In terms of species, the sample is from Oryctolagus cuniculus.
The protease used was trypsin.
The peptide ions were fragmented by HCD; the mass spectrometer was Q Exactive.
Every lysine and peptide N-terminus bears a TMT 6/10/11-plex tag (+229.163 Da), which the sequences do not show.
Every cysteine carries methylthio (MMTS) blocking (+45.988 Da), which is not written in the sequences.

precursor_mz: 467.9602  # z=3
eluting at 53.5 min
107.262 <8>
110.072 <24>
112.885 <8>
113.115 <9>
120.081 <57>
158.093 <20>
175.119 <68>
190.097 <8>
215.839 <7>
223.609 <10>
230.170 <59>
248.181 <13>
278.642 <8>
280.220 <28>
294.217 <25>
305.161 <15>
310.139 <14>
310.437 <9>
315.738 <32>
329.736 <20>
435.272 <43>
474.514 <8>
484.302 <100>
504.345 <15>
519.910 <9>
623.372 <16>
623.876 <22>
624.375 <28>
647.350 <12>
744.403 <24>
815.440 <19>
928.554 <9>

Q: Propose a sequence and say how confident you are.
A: KAPPDLFR
Conf.: near certain
Alternatives: n/a

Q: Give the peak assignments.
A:
- b5++, 484.302
- y1, 175.119
- tag ion, 230.170
- imm. F, 120.081
- y3, 435.272
- b1++, 294.217
- y6, 744.403
- b2++, 329.736
- y1-NH3, 158.093
- y7, 815.440
- y2-NH3, 305.161
- int(PPD), 310.139
- y5, 647.350

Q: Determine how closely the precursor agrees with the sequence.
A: Calc. m/z 467.9588, error +3.0 ppm.